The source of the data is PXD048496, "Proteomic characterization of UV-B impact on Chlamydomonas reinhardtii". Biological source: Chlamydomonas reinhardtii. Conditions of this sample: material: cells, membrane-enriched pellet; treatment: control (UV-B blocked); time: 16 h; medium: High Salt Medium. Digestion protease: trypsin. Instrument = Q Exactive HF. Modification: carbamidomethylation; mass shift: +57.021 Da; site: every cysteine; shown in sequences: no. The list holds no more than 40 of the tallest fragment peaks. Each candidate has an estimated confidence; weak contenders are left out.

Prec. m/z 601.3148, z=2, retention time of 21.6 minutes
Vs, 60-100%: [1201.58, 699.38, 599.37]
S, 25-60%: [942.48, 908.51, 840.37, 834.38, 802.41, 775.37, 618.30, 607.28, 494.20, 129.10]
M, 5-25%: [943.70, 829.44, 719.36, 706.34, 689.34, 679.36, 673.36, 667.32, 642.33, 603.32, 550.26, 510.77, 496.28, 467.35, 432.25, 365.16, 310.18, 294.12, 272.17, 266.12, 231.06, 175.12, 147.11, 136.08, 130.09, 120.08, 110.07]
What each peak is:
y(1)	147.11
y(2)	310.18
y(4)	496.28
y(8)	908.51
b(2)	294.12
b(3)	365.16
b(4)	494.20
b(5)	607.28
b(6)	706.34
y(1)-H2O	129.10
y(1)-NH3	130.09
b(6)-NH3	689.34
b(7)-H2O	775.37
a(2)	266.12
imm. H	110.07
imm. Y	136.08
Matches: {"[Formyl]-HQAELVSVYK": 0.85}
Mods: formylation on the N-terminus
Elemental formula: C54H84N14O17
Calculated monoisotopic mass: 1200.6139 Da
Intensity explained: 35%
Bond coverage: 7 of 9
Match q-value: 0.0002
Protein: Uncharacterized protein (CHLRE_06g300550v5, A0A2K3DQY7)
Protein's organism: Chlamydomonas reinhardtii
Stretches of unproven order: H1-Q2, S7-V8